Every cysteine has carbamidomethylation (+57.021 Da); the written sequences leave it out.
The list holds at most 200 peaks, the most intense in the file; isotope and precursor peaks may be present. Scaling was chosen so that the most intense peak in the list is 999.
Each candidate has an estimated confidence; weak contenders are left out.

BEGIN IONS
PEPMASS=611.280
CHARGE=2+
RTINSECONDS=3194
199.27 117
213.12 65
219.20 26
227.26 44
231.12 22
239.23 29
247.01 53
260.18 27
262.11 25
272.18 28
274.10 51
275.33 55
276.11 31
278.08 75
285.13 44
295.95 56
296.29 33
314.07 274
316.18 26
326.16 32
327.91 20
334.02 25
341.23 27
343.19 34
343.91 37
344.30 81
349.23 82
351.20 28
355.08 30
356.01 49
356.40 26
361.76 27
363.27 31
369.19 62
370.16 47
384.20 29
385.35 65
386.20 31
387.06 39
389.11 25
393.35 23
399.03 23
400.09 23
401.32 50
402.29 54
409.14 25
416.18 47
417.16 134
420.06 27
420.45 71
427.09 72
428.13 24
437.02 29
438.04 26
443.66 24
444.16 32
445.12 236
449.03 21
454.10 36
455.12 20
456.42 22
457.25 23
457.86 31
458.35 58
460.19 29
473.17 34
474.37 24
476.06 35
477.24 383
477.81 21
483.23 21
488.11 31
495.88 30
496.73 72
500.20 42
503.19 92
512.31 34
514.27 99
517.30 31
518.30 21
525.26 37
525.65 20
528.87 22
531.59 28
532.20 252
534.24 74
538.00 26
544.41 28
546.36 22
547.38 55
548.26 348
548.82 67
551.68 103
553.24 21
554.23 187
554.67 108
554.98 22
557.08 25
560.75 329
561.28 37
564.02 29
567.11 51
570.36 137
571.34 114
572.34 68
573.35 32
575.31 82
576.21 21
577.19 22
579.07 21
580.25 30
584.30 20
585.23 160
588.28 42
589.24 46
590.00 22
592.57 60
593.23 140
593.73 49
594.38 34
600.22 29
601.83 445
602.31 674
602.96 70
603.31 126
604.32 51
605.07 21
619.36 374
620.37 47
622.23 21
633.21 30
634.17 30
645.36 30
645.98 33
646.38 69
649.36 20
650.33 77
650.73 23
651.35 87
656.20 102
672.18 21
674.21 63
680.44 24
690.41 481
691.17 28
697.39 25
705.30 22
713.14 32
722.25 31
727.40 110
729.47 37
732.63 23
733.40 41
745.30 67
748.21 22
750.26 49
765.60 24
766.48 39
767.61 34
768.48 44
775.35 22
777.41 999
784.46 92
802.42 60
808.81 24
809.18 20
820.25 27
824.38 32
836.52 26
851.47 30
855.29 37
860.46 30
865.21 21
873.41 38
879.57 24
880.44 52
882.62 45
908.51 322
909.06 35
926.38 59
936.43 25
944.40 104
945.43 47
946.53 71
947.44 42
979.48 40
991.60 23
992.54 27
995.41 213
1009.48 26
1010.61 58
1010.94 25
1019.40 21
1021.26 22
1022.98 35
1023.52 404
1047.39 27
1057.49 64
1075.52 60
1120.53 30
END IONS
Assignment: TPDMSAAAGAAMK - 99%
Modified residues: none | Elemental formula: C49H84N14O18S2 | Calculated mass: 1220.5529 Da | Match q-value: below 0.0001 | Protein: LOV domain-containing protein (AB1Y20_009768, A0AB34K2J2) | Position in protein: 1014-1026 | Residues the ladder does not order: none
Marked peaks:
777.41: y9
602.31: parent-H2O++
690.41: y8
1023.52: y11
477.24: y5
619.36: y7
548.26: y6
560.75: y12++
908.51: y10
314.07: b3
532.20: b5
445.12: b4
585.23: b6-H2O
417.16: a4
199.27: b2
727.40: b8-H2O
944.40: b11
656.20: b7-H2O
514.27: b5-H2O
503.19: y11-H2O++
575.31: a6
349.23: y3
745.30: b8
1057.49: b12-H2O
802.42: b9
1075.52: b12
926.38: b11-H2O
620.37: y7 M+1
945.43: b11 M+1
873.41: b10
1120.53: y12

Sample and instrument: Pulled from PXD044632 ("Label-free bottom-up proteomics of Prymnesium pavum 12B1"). Organism of origin: Prymnesium parvum. Conditions of this sample: strain: 12B1; material: lyophilized cell pellet; extract: tryptic peptides (urea/SDS lysate). enzyme=trypsin. Instrument: Orbitrap Fusion, CID. Low-resolution MS/MS; allow 0.5 m/z on fragment masses.